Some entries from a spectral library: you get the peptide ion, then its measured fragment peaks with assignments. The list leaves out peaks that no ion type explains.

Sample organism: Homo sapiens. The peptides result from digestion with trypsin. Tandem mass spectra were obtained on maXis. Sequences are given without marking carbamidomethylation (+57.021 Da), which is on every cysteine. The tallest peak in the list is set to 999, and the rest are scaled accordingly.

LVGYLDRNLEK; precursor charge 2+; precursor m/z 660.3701
444.254 = 99 "y7(2+)"
554.298 = 681 "y9(2+)"
603.832 = 684 "y10(2+)"
817.456 = 128 "b7"
887.496 = 260 "y7"
931.508 = 95 "b8"
1044.578 = 159 "b9"
1089.558 = 222 "y9-18"
1107.577 = 999 "y9"
1173.634 = 362 "b10"
1206.637 = 281 "y10"
Confidence: 99%